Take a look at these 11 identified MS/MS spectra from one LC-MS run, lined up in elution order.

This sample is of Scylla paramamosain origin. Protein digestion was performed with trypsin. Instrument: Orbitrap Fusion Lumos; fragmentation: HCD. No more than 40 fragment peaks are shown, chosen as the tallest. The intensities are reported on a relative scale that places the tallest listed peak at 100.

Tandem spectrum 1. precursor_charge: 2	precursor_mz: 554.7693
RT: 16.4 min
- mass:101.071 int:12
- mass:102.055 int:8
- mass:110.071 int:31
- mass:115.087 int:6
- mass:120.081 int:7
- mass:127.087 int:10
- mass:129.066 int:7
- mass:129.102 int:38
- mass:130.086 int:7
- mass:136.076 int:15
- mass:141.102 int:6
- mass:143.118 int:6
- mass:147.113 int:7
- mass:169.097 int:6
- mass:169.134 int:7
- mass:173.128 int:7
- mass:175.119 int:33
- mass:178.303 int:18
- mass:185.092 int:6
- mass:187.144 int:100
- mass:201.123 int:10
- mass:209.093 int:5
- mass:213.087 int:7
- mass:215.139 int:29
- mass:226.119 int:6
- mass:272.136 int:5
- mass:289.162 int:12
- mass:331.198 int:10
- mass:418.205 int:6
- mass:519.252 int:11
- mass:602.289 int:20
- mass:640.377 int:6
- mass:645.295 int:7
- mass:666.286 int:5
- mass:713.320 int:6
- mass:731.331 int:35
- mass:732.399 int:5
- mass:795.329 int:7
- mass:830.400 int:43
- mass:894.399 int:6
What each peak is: y1 at 175.119, y2 at 289.162, y3 at 418.205, y4 at 519.252, y5 at 666.286, y6 at 795.329, y7 at 894.399, b2 at 215.139, y2-NH3 at 272.136, y5-CH4SO at 602.289, y6-CH4SO at 731.331, y7-CH4SO at 830.400, a2 at 187.144, imm(E) at 102.055
Suggested sequence: TLVEM(ox)TENR
Reliability: almost certain, 99%
Neutral mass: 1107.524 Da

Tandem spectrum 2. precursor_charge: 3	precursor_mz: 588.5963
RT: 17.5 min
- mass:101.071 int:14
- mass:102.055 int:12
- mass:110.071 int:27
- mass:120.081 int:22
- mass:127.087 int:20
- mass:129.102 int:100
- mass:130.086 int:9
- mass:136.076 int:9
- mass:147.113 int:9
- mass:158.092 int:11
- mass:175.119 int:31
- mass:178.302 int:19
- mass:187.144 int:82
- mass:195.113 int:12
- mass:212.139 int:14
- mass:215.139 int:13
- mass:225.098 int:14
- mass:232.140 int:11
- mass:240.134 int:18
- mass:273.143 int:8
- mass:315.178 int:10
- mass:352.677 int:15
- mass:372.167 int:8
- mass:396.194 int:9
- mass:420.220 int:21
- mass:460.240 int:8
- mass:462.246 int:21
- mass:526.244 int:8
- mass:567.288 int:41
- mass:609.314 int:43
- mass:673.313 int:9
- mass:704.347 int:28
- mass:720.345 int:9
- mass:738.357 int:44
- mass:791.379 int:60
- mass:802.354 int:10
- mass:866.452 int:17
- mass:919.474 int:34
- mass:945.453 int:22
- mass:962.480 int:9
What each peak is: y1 at 175.119, y2 at 232.140, y4 at 526.244, y5 at 673.313, y6 at 802.354, y1-NH3 at 158.092, y3-CH4SO at 315.178, y4-CH4SO at 462.246, y5-CH4SO at 609.314, y6-CH4SO at 738.357, y7-CH4SO at 866.452, b2-CH4SO at 212.139, imm(Q) at 101.071, imm(E) at 102.055, imm(F) at 120.081
Suggested sequence: M(ox)KGDEEQKEFFM(ox)GR
Reliability: highly likely, 90%
Protein's organism: Scylla paramamosain; Neutral mass: 1762.767 Da

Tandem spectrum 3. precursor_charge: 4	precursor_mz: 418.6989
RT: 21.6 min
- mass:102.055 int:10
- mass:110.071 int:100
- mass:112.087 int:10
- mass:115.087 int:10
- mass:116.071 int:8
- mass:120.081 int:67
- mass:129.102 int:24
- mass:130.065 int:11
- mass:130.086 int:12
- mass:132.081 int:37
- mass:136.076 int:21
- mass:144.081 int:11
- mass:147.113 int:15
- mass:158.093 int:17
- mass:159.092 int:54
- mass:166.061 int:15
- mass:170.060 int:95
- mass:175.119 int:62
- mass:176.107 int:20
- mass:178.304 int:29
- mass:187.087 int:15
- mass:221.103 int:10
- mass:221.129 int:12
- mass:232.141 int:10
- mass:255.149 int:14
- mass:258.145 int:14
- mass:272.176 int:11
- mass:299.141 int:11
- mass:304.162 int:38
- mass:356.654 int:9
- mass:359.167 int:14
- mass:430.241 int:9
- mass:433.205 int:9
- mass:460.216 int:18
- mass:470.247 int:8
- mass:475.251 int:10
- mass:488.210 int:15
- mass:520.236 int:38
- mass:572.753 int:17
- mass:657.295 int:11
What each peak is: y1 at 175.119, y2 at 304.162, y3 at 433.205, y4 at 520.236, y5 at 657.295, y9++ at 572.753, y1-NH3 at 158.093, a2 at 272.176, internal DSR at 359.167, internal SRDE at 488.210, imm(E) at 102.055, imm(H) at 110.071, imm(R-NH3) at 112.087, imm(W) at 159.092
Suggested sequence: WIIDSRDEHSEER
Reliability: almost certain, 99%
Protein's organism: Scylla paramamosain; Neutral mass: 1670.766 Da

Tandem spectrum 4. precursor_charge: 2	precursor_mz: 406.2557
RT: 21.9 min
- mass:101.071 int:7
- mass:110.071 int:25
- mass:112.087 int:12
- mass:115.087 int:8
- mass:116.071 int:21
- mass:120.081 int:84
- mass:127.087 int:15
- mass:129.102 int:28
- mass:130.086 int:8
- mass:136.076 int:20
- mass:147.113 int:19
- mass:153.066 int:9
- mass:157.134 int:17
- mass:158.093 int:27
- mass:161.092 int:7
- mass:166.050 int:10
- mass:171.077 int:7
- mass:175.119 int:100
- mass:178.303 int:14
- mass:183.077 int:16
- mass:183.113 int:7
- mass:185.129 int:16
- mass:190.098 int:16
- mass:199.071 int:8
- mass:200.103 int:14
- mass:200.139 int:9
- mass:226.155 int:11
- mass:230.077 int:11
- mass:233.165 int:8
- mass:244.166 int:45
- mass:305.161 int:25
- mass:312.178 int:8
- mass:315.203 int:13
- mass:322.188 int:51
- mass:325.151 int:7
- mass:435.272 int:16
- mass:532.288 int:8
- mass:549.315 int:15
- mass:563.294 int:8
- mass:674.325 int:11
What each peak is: y1 at 147.113, y2 at 244.166, y3 at 315.203, b2 at 200.103, y1-H2O at 129.102, y1-NH3 at 130.086, y2-H2O at 226.155, b2-NH3 at 183.077, imm(Q) at 101.071
Suggested sequence: AQLAIAPK
Reliability: almost certain, 98%
Protein's organism: Scylla paramamosain; Neutral mass: 810.497 Da

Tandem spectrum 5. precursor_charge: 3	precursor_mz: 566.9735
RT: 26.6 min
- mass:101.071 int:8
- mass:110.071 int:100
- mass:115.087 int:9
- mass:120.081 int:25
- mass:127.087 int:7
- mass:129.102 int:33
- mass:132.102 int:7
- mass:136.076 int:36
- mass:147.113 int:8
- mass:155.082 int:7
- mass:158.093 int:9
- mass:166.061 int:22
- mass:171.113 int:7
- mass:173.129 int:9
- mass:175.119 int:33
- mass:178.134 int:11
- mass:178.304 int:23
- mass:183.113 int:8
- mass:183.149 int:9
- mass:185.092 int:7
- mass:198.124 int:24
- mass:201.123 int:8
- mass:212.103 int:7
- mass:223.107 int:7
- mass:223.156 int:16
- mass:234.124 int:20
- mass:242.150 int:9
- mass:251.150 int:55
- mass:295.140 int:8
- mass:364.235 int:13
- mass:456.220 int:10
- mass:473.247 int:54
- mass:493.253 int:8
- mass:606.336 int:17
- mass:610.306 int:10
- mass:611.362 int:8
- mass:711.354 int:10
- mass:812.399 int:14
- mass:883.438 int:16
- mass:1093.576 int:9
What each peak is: y1 at 175.119, y5 at 473.247, y6 at 610.306, y7 at 711.354, y8 at 812.399, y9 at 883.438, y11 at 1093.576, b2 at 251.150, b3 at 364.235, b5 at 606.336, y1-NH3 at 158.093, y5-NH3 at 456.220, a2 at 223.156, internal PG-CO at 127.087, internal PG at 155.082, internal NP at 212.103, internal LQ at 242.150, internal HLQN at 493.253, imm(Q) at 101.071, imm(H) at 110.071
Suggested sequence: LHLQNPLATTHPGGSR
Reliability: almost certain, 99%
Protein's organism: Scylla paramamosain; Neutral mass: 1697.899 Da

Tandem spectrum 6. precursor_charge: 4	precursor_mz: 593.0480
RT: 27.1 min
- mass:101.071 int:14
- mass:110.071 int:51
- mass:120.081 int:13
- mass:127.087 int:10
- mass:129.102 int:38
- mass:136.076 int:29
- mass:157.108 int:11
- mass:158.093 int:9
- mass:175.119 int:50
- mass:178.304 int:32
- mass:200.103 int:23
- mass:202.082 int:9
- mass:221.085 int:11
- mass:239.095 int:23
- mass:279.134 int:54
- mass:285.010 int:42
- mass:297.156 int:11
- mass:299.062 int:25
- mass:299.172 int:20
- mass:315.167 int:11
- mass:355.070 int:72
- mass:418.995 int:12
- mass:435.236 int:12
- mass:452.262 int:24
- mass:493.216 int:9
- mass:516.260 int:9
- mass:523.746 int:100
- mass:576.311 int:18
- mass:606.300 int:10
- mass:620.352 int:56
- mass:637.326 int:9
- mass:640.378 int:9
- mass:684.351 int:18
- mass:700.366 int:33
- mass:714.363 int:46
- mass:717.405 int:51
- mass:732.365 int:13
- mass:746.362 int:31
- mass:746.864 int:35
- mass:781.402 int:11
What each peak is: y1 at 175.119, y4 at 516.260, y6 at 684.351, y7 at 781.402, b9++ at 523.746, b14++ at 746.362, y1-H2O at 157.108, y1-NH3 at 158.093, y4-CH4SO at 452.262, y6-CH4SO at 620.352, y7-CH4SO at 717.405, b6-CH4SO at 606.300, imm(Y) at 136.076, b14++ M+1 at 746.864
Suggested sequence: RPPM(ox)GDRYGPPPPGPPPAPPM(ox)R
Reliability: highly likely, 90%
Protein's organism: Scylla paramamosain; Neutral mass: 2368.163 Da

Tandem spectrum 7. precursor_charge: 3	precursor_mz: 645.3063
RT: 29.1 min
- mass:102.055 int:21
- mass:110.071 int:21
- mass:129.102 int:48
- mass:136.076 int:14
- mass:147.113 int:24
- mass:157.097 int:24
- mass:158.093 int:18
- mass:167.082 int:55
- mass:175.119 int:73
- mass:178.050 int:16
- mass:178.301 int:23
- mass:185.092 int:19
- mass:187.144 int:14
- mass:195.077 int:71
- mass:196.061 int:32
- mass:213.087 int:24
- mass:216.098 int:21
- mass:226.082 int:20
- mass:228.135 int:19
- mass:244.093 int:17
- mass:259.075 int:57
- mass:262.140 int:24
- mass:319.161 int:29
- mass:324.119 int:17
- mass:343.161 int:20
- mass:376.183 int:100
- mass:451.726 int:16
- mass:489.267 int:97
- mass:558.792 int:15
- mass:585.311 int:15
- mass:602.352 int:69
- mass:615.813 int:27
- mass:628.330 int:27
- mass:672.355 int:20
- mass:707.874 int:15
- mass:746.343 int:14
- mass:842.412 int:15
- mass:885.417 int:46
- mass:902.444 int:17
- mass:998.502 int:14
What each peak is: y1 at 175.119, y8 at 902.444, y8++ at 451.726, y10++ at 558.792, y11++ at 615.813, y12++ at 672.355, y13++ at 707.874, y1-NH3 at 158.093, y5-NH3 at 585.311, y8-NH3 at 885.417, y9-NH3 at 998.502, b2-CH4SO at 213.087, b2-H2O at 259.075, a1 at 102.055
Suggested sequence: EM(ox)ENALNTLGNEAEARR
Reliability: highly likely, 90%
Protein's organism: Scylla paramamosain; Neutral mass: 1932.897 Da

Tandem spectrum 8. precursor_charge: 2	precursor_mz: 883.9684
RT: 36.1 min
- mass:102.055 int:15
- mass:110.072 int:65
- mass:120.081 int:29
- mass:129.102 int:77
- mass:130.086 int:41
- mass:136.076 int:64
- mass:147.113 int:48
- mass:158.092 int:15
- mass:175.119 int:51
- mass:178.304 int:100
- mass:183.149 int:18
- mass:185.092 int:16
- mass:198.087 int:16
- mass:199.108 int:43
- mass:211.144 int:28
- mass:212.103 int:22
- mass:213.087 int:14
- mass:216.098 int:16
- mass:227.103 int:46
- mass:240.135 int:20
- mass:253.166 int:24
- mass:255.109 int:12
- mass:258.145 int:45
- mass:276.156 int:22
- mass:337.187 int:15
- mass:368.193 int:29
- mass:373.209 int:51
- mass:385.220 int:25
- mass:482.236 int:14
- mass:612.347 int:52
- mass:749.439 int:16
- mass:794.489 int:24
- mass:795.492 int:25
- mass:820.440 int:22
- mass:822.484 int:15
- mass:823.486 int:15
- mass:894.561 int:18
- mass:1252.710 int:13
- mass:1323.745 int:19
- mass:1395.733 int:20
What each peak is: y1 at 147.113, y2 at 276.156, y3 at 373.209, b3 at 385.220, b5 at 612.347, b7 at 822.484, y1-H2O at 129.102, y1-NH3 at 130.086, y2-H2O at 258.145, b2-NH3 at 253.166, b3-NH3 at 368.193, a7 at 794.489, imm(E) at 102.055, a7 M+1 at 795.492, b7 M+1 at 823.486
Suggested sequence: LRDLNPLVGTAEDPEK
Reliability: highly likely, 90%
Neutral mass: 1765.922 Da

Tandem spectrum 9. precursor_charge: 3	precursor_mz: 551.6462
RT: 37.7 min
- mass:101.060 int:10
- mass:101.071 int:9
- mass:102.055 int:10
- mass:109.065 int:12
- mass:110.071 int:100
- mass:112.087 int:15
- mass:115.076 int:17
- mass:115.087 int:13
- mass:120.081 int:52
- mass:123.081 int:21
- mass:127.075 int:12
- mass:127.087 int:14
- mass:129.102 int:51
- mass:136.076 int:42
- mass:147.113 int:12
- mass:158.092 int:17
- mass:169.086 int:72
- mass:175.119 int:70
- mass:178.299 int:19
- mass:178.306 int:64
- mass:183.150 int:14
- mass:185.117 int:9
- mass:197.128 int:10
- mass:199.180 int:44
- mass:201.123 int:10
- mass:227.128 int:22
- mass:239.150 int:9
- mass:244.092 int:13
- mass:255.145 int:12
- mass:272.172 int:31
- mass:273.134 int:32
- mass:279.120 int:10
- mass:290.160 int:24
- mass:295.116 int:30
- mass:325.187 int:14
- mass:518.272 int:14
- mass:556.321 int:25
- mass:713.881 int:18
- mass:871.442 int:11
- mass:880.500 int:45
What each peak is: y1 at 175.119, y5 at 556.321, y8 at 880.500, y12++ at 713.881, y1-NH3 at 158.092, a2 at 199.180, internal PVQ at 325.187, imm(Q) at 101.071, imm(E) at 102.055, imm(R-NH3) at 112.087, imm(F) at 120.081
Suggested sequence: LIENFRPVQPLNGR
Reliability: highly likely, 90%
Protein's organism: Scylla paramamosain; Neutral mass: 1651.917 Da

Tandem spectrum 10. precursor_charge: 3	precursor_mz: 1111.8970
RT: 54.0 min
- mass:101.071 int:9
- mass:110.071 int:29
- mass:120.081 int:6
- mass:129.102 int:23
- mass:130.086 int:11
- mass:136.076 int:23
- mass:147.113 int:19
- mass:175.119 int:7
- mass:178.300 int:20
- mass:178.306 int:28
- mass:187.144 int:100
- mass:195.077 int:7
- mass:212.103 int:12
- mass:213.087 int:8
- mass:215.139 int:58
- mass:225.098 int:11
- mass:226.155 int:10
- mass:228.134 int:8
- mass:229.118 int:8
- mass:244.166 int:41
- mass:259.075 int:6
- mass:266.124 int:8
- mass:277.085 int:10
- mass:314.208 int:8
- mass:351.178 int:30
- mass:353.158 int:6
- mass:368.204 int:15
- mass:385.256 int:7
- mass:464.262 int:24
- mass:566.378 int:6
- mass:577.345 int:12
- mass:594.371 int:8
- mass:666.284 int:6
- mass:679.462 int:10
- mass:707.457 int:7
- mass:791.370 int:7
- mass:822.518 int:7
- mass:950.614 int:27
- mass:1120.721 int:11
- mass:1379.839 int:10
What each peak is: y1 at 147.113, y2 at 244.166, y8 at 950.614, y10 at 1120.721, y13 at 1379.839, b2 at 215.139, b3 at 314.208, y1-H2O at 129.102, y1-NH3 at 130.086, y2-H2O at 226.155, a2 at 187.144, internal PN at 212.103, internal SH at 225.098, internal VE at 229.118, internal EM(ox)-H2O at 259.075, internal HQ at 266.124, internal EM(ox) at 277.085, internal SHQ at 353.158, internal PNR at 368.204, internal PNRLL at 594.371, internal PNRLLL at 707.457, imm(Q) at 101.071, imm(H) at 110.071, imm(Y) at 136.076
Suggested sequence: TLVEM(ox)TESHQTLEM(ox)YESATGIPNRLLLPK
Reliability: highly likely, 90%
Neutral mass: 3332.669 Da

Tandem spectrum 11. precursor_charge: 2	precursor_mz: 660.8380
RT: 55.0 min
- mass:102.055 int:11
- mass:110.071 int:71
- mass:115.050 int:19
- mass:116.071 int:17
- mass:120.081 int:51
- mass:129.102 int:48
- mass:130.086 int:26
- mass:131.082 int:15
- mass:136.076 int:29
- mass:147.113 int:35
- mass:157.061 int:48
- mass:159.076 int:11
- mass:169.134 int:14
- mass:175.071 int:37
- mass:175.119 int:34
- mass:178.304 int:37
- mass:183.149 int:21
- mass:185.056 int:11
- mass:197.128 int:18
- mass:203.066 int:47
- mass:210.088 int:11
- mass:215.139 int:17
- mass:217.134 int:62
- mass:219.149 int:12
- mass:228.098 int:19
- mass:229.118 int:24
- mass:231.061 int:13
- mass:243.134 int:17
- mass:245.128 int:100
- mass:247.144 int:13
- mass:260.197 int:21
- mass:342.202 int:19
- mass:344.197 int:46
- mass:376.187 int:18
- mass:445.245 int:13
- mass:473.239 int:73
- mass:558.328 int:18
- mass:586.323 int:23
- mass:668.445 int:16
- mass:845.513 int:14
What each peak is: y1 at 147.113, y2 at 260.197, y7 at 845.513, b2 at 203.066, y1-H2O at 129.102, y1-NH3 at 130.086, b2-H2O at 185.056, a2 at 175.071, internal VEL at 342.202, internal PFV at 344.197, internal FVE at 376.187, internal TPFV at 445.245, internal PFVE at 473.239, internal PFVEL at 586.323, imm(E) at 102.055, imm(F) at 120.081
Suggested sequence: SDDGTPFVELIK
Reliability: highly likely, 90%
Protein's organism: Scylla paramamosain; Neutral mass: 1319.661 Da